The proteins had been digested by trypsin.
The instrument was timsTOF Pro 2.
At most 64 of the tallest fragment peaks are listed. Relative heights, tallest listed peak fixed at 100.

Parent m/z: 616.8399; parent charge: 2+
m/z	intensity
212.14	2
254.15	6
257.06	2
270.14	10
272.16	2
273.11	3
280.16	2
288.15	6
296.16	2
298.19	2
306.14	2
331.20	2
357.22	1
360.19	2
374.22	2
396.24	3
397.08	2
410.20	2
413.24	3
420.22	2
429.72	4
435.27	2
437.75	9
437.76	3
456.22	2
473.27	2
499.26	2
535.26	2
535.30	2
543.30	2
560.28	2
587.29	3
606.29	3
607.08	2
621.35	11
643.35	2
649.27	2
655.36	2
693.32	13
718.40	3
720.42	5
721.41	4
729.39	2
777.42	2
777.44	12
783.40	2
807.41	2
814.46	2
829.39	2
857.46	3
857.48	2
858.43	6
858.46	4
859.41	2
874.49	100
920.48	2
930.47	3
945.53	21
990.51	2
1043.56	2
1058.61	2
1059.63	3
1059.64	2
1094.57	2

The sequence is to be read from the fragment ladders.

The precursor sits at m/z 616.8399 with charge 2+, so the neutral mass is 1231.665 Da.

y ladder from the C-terminus, baseline water + proton = 19.018:
y? 435.27: +416.25 = a stretch of undetermined residues
y? 621.35: +186.08 = W
y? 720.42: +99.07 = V
y? 777.44: +57.02 = G
y? 874.49: +97.05 = P
y? 945.53: +71.04 = A
y? 1058.61: +113.08 = L/I
End of the y ladder to MH+: 174.06 = tentatively S + S

Sequence with mass gaps: [gap 174.06]LAPGVW[gap 416.25]. Any L could be I.

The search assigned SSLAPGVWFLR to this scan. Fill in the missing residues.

174.06: SS, 174.064 by calculation
416.25: FLR, 416.254 by calculation
The whole peptide comes to 1231.671 Da, against 1231.665 measured.

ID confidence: 99%
Fragment assignments: y3 = 435.27, y4 = 621.35, y5 = 720.42, y6 = 777.44, y7 = 874.49, y7^2 = 437.75, y8 = 945.53, y8^2 = 473.27, y9 = 1058.61, b3 = 288.15, y7-NH3 = 857.46, b3-H2O = 270.14, int(PGV) = 254.15, int(SLA) = 272.16